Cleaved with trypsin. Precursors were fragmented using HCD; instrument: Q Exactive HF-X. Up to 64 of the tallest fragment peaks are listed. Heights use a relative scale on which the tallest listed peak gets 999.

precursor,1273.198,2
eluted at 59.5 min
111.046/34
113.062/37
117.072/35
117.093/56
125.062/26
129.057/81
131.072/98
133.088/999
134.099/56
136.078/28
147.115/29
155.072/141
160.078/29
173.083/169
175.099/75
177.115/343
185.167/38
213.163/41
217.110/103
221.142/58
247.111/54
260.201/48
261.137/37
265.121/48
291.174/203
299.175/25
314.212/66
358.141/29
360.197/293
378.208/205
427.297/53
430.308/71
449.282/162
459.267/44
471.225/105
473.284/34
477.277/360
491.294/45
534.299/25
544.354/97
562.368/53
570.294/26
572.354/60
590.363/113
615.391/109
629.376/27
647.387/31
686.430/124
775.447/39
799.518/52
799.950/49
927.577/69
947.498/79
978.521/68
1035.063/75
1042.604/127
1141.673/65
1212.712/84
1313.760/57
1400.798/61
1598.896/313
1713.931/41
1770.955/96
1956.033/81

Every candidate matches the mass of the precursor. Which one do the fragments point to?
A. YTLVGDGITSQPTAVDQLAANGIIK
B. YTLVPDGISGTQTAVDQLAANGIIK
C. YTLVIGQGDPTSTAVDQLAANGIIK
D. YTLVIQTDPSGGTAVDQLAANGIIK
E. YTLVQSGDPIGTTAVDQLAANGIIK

YTLVIGQGDPTSTAVDQLAANGIIK (C).

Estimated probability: 0.99
Matched peaks: 477.277 b4; 1598.896 y16; 360.197 b3-H2O; 378.208 b3; 449.282 a4; 1042.604 y10; 686.430 y7; 590.363 b5; 615.391 y6; 544.354 y5; 1770.955 y18; 1212.712 y12; 1956.033 y20; 947.498 b9; 1035.063 y21^2; 430.308 y4; 927.577 y9; 978.521 y20^2; 314.212 internal TLV; 1141.673 y11; 1400.798 y14; 572.354 b5-H2O; 1313.760 y13; 247.111 b2-H2O; 427.297 internal TLVI; 562.368 a5; 799.518 y8; 799.950 y16^2; 260.201 y2; 265.121 b2; 459.267 b4-H2O; 1713.931 y17; 213.163 internal LV; 775.447 b7; 185.167 internal LV-CO; 647.387 b6; 147.115 y1; 358.141 internal GQGD; 136.078 immonium Y; 629.376 b6-H2O; 299.175 internal IGQ